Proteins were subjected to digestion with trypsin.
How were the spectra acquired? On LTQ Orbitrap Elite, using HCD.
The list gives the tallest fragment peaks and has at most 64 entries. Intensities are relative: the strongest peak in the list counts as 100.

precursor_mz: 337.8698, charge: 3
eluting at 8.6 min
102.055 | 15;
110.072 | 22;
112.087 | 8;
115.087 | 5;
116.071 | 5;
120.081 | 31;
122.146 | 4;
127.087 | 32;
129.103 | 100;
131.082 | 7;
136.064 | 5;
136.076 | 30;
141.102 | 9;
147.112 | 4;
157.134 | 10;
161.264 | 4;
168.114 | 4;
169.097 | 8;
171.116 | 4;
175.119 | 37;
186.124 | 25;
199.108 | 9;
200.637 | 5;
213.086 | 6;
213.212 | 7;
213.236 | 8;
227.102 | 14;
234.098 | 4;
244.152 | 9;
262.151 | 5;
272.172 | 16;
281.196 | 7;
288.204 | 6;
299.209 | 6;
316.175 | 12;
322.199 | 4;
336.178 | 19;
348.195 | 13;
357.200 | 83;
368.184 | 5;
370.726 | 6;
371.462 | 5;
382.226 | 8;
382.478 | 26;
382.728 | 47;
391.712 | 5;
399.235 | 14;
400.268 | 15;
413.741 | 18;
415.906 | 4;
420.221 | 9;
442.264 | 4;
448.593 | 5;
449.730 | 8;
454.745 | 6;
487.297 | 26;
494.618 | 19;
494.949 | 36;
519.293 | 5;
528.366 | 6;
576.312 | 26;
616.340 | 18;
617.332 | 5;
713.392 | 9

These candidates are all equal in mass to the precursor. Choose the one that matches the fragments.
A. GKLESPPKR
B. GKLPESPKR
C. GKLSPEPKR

B, sequence GKLPESPKR.

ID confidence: confident
Peak identities: {"175.119": "y1+ +R", "400.268": "y3+ +PK", "200.637": "y3++", "487.297": "y4+ +S", "244.152": "y4++", "616.340": "y5+ +E", "713.392": "y6+ +P", "357.200": "y6++", "413.741": "y7++ +L", "186.124": "b2+ +GK", "299.209": "b3+ +L", "348.195": "y6-H2O++", "168.114": "b2-H2O+", "169.097": "b2-NH3+", "281.196": "b3-H2O+", "141.102": "b3-H2O++", "102.055": "E immonium", "112.087": "R-NH3 immonium"}